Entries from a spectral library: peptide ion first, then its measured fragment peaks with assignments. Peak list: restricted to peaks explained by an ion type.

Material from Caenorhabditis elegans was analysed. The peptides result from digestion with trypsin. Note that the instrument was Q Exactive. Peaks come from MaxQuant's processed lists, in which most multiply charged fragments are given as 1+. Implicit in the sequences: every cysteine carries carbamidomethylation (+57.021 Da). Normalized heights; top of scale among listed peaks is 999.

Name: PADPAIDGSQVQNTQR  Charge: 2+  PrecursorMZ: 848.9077
mass=141.102;height=135 [a2]
mass=169.097;height=315 [b2]
mass=175.119;height=95 [y1]
mass=213.087;height=27 [internal DP]
mass=282.181;height=133 [internal PAI]
mass=284.124;height=935 [b3]
mass=303.177;height=18 [y2]
mass=355.158;height=27 [internal ADPA]
mass=381.175;height=35 [b4]
mass=397.208;height=161 [internal DPAI]
mass=404.226;height=44 [y3]
mass=424.220;height=27 [a5]
mass=452.214;height=231 [b5]
mass=518.269;height=76 [y4]
mass=537.302;height=35 [a6]
mass=565.294;height=86 [b6]
mass=646.325;height=168 [y5]
mass=680.318;height=32 [b7]
mass=698.844;height=34 [y13-NH3++]
mass=745.395;height=133 [y6]
mass=873.452;height=58 [y7]
mass=960.488;height=86 [y8]
mass=1017.503;height=534 [y9]
mass=1115.503;height=18 [y10-NH3]
mass=1132.531;height=999 [y10]
mass=1245.624;height=346 [y11]
mass=1316.634;height=60 [y12]
mass=1413.702;height=998 [y13]
mass=1528.736;height=61 [y14]
Est. probability: 0.90

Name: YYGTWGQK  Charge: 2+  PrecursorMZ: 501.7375
mass=147.113;height=188 [y1]
mass=158.092;height=97 [internal GQ-CO]
mass=159.078;height=37 [internal GT]
mass=159.092;height=239 [imm W]
mass=186.087;height=53 [internal GQ]
mass=257.160;height=28 [y2-H2O]
mass=258.145;height=81 [y2-NH3]
mass=275.170;height=43 [y2]
mass=299.139;height=999 [a2]
mass=315.166;height=31 [y3-NH3]
mass=332.192;height=215 [y3]
mass=402.176;height=50 [internal GTWG]
mass=518.273;height=183 [y4]
mass=619.325;height=36 [y5]
mass=658.336;height=93 [y6-H2O]
mass=676.341;height=907 [y6]
mass=821.391;height=32 [y7-H2O]
mass=839.406;height=436 [y7]
Est. probability: 0.99